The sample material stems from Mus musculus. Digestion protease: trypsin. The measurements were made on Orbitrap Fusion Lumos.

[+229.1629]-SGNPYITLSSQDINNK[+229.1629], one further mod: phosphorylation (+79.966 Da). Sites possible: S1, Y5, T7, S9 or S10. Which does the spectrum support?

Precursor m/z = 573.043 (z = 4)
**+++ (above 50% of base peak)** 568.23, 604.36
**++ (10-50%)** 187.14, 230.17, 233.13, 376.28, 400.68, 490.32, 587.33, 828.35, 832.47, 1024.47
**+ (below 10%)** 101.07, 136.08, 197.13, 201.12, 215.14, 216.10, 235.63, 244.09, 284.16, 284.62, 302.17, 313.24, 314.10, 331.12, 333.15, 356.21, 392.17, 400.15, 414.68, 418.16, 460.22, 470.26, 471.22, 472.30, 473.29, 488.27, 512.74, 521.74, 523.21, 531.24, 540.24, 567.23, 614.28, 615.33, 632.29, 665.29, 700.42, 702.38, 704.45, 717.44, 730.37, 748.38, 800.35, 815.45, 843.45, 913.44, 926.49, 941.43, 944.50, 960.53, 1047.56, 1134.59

The ion evidence from b3 at 568.23 and b4 at 665.29 matches a modified S1 and not a modification on Y5. The modification must be on S1, not on T7, to fit b3 at 568.23, b5 at 828.35 and b6 at 941.43. b3 at 568.23, b5 at 828.35 and b6 at 941.43: consistent with S1, not with S9. The modified residue is S1: [+229.1629]-S[+79.9663]GNPYITLSSQDINNK[+229.1629].

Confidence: 99%
Fragment ions: 101.07 [Q immonium] | 136.08 [Y immonium] | 187.14 [int. IT-CO] | 197.13 [int. IT-H2O] | 201.12 [int. LS] | 215.14 [int. IT] | 216.10 [int. SQ] | 230.17 [whole tag] | 244.09 [int. QD] | 284.16 [int. TLS-H2O] | 302.17 [int. TLS] | 331.12 [int. SQD] | 356.21 [b2-H3PO4] | 376.28 [y1] | 418.16 [int. SSQD] | 470.26 [b3-H3PO4] | 471.22 [int. QDIN] | 473.29 [y2-NH3] | 490.32 [y2] | 540.24 [a3] | 568.23 [b3] | 587.33 [y3-NH3] | 604.36 [y3] | 665.29 [b4] | 700.42 [y4-NH3] | 717.44 [y4] | 730.37 [b5-H3PO4] | 800.35 [a5] | 815.45 [y5-NH3] | 828.35 [b5] | 832.47 [y5] | 843.45 [b6-H3PO4] | 913.44 [a6] | 941.43 [b6] | 944.50 [b7-H3PO4] | 960.53 [y6] | 1024.47 [b7-H2O] | 1047.56 [y7] | 1134.59 [y8]